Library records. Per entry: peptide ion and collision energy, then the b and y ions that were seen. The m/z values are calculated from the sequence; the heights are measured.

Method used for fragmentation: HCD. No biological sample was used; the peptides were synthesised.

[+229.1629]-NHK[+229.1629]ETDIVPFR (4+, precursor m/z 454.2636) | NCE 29
175.119 80 = y(1)
210.124 120 = y(3)++
241.140 60 = b(2)++
259.658 10 = y(4)++
280.181 60 = b(3)+++
322.187 40 = y(2)
323.196 130 = b(4)+++
344.213 20 = b(1)
356.878 70 = b(5)+++
395.221 999 = b(6)+++
419.240 929 = y(3)
419.769 90 = b(3)++
432.915 130 = b(7)+++
465.938 20 = b(8)+++
484.290 50 = b(4)++
518.309 120 = y(4)
534.814 20 = b(5)++
592.327 779 = b(6)++
631.393 50 = y(5)
648.869 390 = b(7)++
698.403 40 = b(8)++
746.420 30 = y(6)
847.467 20 = y(7)

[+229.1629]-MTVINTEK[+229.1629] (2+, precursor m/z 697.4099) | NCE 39
361.211 739 = b(1)
376.276 829 = y(1)
462.258 999 = b(2)
505.318 290 = y(2)
517.308 110 = y(7)++
561.327 899 = b(3)
606.366 330 = y(3)
674.411 500 = b(4)
720.409 529 = y(4)
788.454 280 = b(5)
833.493 400 = y(5)
889.501 110 = b(6)
932.561 140 = y(6)
1018.544 90 = b(7)
1033.609 200 = y(7)

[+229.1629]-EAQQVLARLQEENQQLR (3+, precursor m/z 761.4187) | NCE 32
175.119 999 = y(1)
288.203 100 = y(2)
359.213 566 = b(1)
416.262 100 = y(3)
430.250 233 = b(2)
544.320 100 = y(4)
558.308 300 = b(3)
563.333 566 = b(8)++
619.875 133 = b(9)++
658.363 533 = y(5)
683.904 400 = b(10)++
686.367 599 = b(4)
748.425 899 = b(11)++
749.410 300 = y(12)++
785.435 666 = b(5)
787.406 500 = y(6)
798.944 333 = y(13)++
812.946 699 = b(12)++
862.974 266 = y(14)++
869.968 400 = b(13)++
898.520 133 = b(6)
916.448 233 = y(7)
927.003 233 = y(15)++
933.997 466 = b(14)++
962.522 566 = y(16)++
969.557 100 = b(7)
998.026 500 = b(15)++
1044.507 233 = y(8)
1054.568 433 = b(16)++
1157.591 300 = y(9)

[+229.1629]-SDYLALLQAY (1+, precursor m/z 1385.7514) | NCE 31
182.081 10 = y(1)
317.202 40 = b(1)
432.229 370 = b(2)
595.292 330 = b(3)
708.377 529 = b(4)
779.414 999 = b(5)
892.498 719 = b(6)
1005.582 280 = b(7)
1133.640 130 = b(8)
1204.677 30 = b(9)

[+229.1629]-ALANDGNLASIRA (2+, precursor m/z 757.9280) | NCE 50
246.156 110 = y(2)
301.207 999 = b(1)
359.240 50 = y(3)
414.291 569 = b(2)
446.272 90 = y(4)
485.328 310 = b(3)
517.309 40 = y(5)
599.371 170 = b(4)
630.393 20 = y(6)
713.404 20 = b(12)++
714.398 170 = b(5)
771.420 140 = b(6)
801.458 120 = y(8)
885.463 180 = b(7)
1030.528 10 = y(10)

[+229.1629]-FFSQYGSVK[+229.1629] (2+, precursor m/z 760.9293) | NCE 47
376.276 519 = y(1)
377.239 999 = b(1)
475.344 130 = y(2)
524.307 300 = b(2)
562.376 70 = y(3)
611.339 210 = b(3)
619.398 130 = y(4)
739.398 140 = b(4)
782.461 60 = y(5)
902.461 30 = b(5)
959.482 30 = b(6)
997.552 10 = y(7)

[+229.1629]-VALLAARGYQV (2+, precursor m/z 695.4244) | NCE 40
246.145 50 = y(2)
329.239 999 = b(1)
400.276 440 = b(2)
462.813 120 = b(7)++
513.360 460 = b(3)
572.856 40 = b(9)++
622.331 40 = y(5)
626.444 380 = b(4)
636.885 130 = b(10)++
693.368 50 = y(6)
697.481 390 = b(5)
764.405 80 = y(7)
768.518 190 = b(6)
877.489 190 = y(8)
990.573 150 = y(9)
1061.610 509 = y(10)